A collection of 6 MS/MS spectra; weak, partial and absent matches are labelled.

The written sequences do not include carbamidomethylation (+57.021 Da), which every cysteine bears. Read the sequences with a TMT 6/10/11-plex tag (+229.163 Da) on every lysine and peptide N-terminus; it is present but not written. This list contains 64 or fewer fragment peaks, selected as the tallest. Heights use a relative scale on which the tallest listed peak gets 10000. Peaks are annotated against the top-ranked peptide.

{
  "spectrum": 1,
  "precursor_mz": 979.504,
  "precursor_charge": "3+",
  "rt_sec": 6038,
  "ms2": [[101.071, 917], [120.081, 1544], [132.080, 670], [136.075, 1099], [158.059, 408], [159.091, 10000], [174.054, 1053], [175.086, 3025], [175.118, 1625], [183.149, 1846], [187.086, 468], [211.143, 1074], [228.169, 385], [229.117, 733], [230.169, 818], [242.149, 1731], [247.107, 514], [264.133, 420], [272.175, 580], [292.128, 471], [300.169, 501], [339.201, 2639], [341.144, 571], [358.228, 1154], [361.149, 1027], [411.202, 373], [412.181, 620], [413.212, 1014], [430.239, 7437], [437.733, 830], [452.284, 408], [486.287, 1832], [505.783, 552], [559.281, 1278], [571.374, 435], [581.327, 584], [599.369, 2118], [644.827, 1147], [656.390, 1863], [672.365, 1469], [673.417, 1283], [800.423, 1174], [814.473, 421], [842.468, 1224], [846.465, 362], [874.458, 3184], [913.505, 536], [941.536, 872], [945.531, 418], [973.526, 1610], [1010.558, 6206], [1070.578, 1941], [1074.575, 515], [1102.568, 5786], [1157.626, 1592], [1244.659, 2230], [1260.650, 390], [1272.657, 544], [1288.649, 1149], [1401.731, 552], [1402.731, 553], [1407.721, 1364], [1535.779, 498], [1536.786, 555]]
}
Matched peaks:
* 175.118 = y1
* 430.239 = y4
* 559.281 = y5
* 672.365 = y6
* 800.423 = y7
* 913.505 = y8
* 1010.558 = y9
* 505.783 = y9^2
* 1157.626 = y10
* 1244.659 = y11
* 1407.721 = y12
* 1535.779 = y13
* 358.228 = b1
* 486.287 = b2
* 599.369 = b3
* 656.390 = b4
* 874.458 = b5
* 973.526 = b6
* 1102.568 = b7
* 1288.649 = b8
* 1401.731 = b9
* 413.212 = y4-17
* 571.374 = a3
* 846.465 = a5
* 945.531 = a6
* 1074.575 = a7
* 1260.650 = a8
* 183.149 = internal PL-28
* 211.143 = internal PL
* 229.117 = internal VE
* 242.149 = internal QL
* 264.133 = internal QY-28
* 272.175 = internal WL-28
* 292.128 = internal QY
* 300.169 = internal WL
* 339.201 = internal PLQ
* 452.284 = internal PLQL
* 581.327 = internal PLQLE
* 101.071 = Q immonium
* 120.081 = F immonium
* 136.075 = Y immonium
* 159.091 = W immonium
* 230.169 = tag ion
* 1402.731 = b9 M+1
* 1536.786 = y13 M+1
Best candidate: QQLGW[+31.9898]VEWLQYSFPLQLEPSAR
Match confidence: 85%
Bonds covered: 19 of 21 | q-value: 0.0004 | Measured neutral mass: 2935.490 Da | Order not fixed by the main ion series: P19-A21

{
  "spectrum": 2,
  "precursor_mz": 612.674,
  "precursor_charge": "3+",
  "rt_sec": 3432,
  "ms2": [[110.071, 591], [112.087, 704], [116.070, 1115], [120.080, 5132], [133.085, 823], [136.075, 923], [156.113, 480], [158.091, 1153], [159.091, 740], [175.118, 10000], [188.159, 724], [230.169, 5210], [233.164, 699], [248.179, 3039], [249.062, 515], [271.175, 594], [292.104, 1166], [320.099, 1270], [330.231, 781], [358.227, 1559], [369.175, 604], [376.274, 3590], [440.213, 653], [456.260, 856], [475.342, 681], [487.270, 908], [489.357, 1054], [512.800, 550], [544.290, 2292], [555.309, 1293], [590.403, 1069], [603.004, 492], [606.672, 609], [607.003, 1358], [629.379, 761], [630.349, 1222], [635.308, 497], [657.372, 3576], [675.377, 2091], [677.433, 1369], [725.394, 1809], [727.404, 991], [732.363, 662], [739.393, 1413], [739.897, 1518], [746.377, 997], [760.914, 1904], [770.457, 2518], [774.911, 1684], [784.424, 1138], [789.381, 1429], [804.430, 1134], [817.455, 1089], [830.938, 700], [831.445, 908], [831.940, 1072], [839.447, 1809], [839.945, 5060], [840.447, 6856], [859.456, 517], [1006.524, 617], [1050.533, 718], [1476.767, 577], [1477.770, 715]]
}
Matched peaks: no ion series assigned
Best candidate: no peptide assigned
Measured neutral mass: 1835.000 Da

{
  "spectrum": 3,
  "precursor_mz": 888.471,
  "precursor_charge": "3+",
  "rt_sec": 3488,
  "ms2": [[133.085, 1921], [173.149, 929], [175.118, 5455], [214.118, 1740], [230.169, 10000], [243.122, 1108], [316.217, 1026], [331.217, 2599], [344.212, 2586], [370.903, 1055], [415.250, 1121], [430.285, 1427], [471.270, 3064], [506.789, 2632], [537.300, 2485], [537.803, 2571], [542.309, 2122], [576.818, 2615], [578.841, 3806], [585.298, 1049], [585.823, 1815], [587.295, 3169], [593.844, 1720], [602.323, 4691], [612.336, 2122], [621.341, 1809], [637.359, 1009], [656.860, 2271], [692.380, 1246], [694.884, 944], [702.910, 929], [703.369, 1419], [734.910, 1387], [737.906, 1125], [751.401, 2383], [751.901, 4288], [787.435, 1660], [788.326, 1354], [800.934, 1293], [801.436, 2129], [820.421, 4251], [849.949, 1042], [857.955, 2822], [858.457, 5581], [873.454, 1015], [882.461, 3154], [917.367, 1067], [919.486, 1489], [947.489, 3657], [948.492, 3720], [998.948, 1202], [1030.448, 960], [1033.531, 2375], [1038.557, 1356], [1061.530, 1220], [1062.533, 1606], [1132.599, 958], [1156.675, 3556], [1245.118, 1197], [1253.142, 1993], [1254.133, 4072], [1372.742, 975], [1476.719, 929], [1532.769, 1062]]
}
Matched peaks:
* 175.118 = y1
* 602.323 = y6
* 703.369 = y7
* 947.489 = y9
* 1061.530 = y10
* 344.212 = b1
* 415.250 = b2
* 587.295 = b4
* 537.300 = b6^2
* 593.844 = b7^2
* 637.359 = b8^2
* 751.401 = b11^2
* 800.934 = b12^2
* 857.955 = b13^2
* 585.298 = y6-17
* 656.860 = b9-18^2
* 316.217 = a1
* 230.169 = tag ion
* 537.803 = b6^2 M+1
* 751.901 = b11^2 M+1
* 801.436 = b12^2 M+1
* 858.457 = b13^2 M+1
* 948.492 = y9 M+1
* 1062.533 = y10 M+1
Best candidate: NAGDKEISGGNVNPFTPGVSSR as its M+2 isotope
Match confidence: 95%
Bonds covered: 12 of 21 | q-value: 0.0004 | Protein: HEAT repeat-containing protein 5B (Heatr5b, Q8C547) | Protein positions: 1111-1132 | Measured neutral mass: 2662.391 Da (M+2 peak) | Order not fixed by the main ion series: G3-D4, K5-E6, G9-N11, P14-F15, P17-S21

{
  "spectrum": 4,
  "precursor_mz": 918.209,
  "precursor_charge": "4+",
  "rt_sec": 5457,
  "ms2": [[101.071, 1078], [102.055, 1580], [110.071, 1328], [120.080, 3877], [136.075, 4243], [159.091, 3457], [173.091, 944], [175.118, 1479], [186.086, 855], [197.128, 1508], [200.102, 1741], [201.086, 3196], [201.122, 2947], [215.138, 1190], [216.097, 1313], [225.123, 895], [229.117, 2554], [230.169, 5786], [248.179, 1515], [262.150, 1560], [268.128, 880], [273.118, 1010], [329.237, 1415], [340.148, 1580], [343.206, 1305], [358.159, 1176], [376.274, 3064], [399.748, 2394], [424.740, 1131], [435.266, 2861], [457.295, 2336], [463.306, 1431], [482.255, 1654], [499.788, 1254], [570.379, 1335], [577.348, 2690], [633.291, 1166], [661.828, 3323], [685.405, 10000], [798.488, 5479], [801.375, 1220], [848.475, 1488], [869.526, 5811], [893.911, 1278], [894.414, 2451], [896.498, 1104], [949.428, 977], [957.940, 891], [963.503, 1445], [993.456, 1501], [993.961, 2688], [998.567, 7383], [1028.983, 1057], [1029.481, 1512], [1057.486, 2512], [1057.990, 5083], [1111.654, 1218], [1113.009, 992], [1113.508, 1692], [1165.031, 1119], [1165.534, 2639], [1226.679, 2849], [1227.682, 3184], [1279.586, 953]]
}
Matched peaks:
* 577.348 = y4
* 848.475 = y6
* 424.740 = y6^2
* 963.503 = y7
* 482.255 = y7^2
* 661.828 = y10^2
* 893.911 = y13^2
* 957.940 = y14^2
* 993.456 = y15^2
* 1028.983 = y16^2
* 1057.486 = y17^2
* 1165.031 = y19^2
* 329.237 = b1
* 457.295 = b2
* 570.379 = b3
* 685.405 = b4
* 798.488 = b5
* 869.526 = b6
* 998.567 = b7
* 1111.654 = b8
* 1226.679 = b9
* 949.428 = y14-17^2
* 1113.009 = y18-17^2
* 173.091 = internal AE-28
* 186.086 = internal QG
* 200.102 = internal AQ
* 201.086 = internal AE
* 201.122 = internal LS
* 216.097 = internal SQ
* 229.117 = internal LD
* 273.118 = internal SQG
* 340.148 = internal EID-18
* 358.159 = internal EID
* 101.071 = Q immonium
* 102.055 = E immonium
* 136.075 = Y immonium
* 159.091 = W immonium
* 230.169 = tag ion
* 894.414 = y13^2 M+1
* 993.961 = y15^2 M+1
* 1029.481 = y16^2 M+1
* 1057.990 = y17^2 M+1
* 1113.508 = y18-17^2 M+1
* 1165.534 = y19^2 M+1
* 1227.682 = b9 M+1
Best candidate: VQLDLAEIDLSQGAAQWYDLMDDRDKGGS as its M+2 isotope
Match confidence: 85%
Also possible: VQLDLAEIDLSQ[+0.9840]GAAQWYDLMDDRDKGGS as its M+1 isotope (prob. 10%)
Bonds covered: 19 of 28 | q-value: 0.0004 | Protein: Extended synaptotagmin-1 (Esyt1, Q3U7R1) | Protein positions: 1064-1092 | Measured neutral mass: 3668.807 Da (M+2 peak) | Order not fixed by the main ion series: S11-Q12, W17-D19, L20-D22, R24-D25, K26-S29

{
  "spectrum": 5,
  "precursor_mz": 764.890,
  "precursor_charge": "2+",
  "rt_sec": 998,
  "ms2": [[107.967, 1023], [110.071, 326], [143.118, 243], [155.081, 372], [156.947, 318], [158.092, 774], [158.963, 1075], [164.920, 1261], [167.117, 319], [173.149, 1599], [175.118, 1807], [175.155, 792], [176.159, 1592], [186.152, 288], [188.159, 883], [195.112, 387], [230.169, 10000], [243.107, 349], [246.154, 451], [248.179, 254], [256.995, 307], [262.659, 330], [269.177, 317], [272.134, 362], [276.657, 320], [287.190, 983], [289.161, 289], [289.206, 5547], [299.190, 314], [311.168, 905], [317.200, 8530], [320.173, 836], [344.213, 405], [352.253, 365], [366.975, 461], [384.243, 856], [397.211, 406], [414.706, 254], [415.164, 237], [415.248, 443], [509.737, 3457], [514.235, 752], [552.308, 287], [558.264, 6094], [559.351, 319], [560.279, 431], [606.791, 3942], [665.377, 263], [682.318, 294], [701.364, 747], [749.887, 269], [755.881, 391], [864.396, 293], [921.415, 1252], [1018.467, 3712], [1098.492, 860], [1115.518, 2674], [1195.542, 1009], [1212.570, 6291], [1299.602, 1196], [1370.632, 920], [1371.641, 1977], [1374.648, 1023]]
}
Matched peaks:
* 175.118 = y1
* 289.161 = y2
* 701.364 = y6
* 864.396 = y7
* 921.415 = y8
* 1018.467 = y9
* 509.737 = y9^2
* 1115.518 = y10
* 558.264 = y10^2
* 1212.570 = y11
* 606.791 = y11^2
* 317.200 = b1
* 665.377 = b5
* 158.092 = y1-17
* 272.134 = y2-17
* 514.235 = y4-17
* 1098.492 = y10-17
* 1195.542 = y11-17
* 289.206 = a1
* 755.881 = p-18^2
* 155.081 = internal PG
* 167.117 = internal PP-28
* 195.112 = internal PP
* 243.107 = internal NQ
* 415.164 = internal PPGM[+31.9898]
* 230.169 = tag ion
Best candidate: SPPPGM[+31.9898]GLNQNR
Match confidence: 90%
Bonds covered: 8 of 11 | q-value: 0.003 | Protein: Splicing factor, proline- and glutamine-rich (Sfpq, Q8VIJ6) | Protein positions: 33-44 | Measured neutral mass: 1527.765 Da | Order not fixed by the main ion series: G7-Q10

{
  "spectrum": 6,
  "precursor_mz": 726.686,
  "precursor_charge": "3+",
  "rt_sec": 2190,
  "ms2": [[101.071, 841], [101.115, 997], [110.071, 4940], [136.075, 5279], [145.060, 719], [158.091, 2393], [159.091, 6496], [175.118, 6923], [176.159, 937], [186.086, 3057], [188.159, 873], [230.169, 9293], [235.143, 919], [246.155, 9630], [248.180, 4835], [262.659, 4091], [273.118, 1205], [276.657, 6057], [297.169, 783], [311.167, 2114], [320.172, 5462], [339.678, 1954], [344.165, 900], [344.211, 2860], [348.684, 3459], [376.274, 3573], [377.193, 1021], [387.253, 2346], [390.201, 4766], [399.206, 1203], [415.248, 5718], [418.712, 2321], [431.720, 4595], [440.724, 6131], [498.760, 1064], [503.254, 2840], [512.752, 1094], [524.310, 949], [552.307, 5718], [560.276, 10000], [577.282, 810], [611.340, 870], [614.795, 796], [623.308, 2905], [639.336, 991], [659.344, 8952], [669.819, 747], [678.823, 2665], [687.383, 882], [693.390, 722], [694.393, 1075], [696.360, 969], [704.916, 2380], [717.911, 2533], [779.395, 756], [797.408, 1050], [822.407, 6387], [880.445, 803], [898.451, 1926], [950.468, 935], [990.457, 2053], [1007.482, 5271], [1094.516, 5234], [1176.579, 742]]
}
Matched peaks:
* 175.118 = y1
* 246.155 = y2
* 503.254 = y5
* 560.276 = y6
* 659.344 = y7
* 822.407 = y8
* 950.468 = y9
* 1007.482 = y10
* 1094.516 = y11
* 344.211 = b1
* 415.248 = b2
* 552.307 = b3
* 276.657 = b3^2
* 639.336 = b4
* 320.172 = b4^2
* 696.360 = b5
* 348.684 = b5^2
* 797.408 = b6
* 399.206 = b6^2
* 898.451 = b7
* 614.795 = b10^2
* 678.823 = b11^2
* 158.091 = y1-17
* 990.457 = y10-17
* 311.167 = b4-18^2
* 339.678 = b5-18^2
* 779.395 = b6-18
* 390.201 = b6-18^2
* 880.445 = b7-18
* 440.724 = b7-18^2
* 577.282 = b9-18^2
* 669.819 = b11-18^2
* 387.253 = a2
* 524.310 = a3
* 611.340 = a4
* 145.060 = internal SG
* 186.086 = internal GQ
* 273.118 = internal SGQ
* 101.071 = Q immonium
* 110.071 = H immonium
* 136.075 = Y immonium
* 159.091 = W immonium
* 230.169 = tag ion
Best candidate: NAHSGTTWSGQYVGGAEAR
Match confidence: 75%
Measured neutral mass: 2177.036 Da

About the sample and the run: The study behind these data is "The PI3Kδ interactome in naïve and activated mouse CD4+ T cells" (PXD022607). Biological source: Mus musculus. Affinity purification of biotin-tagged PI3K p110δ from primary mouse CD4+ T cells, compared with control purifications from BirA-only mice, identifies the p110δ interactome. Purifications from unstimulated and TCR-stimulated cells were compared, and the interactome of naïve CD4+ T cells was compared with that of IL-2-expanded T cell blasts. Three independent experiments were TMT10plex-labelled and pooled. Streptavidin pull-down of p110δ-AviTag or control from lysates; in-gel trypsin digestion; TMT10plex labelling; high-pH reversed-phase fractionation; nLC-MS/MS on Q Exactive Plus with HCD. Protein cleavage by trypsin. Fragment spectra were generated by HCD and measured on Q Exactive Plus.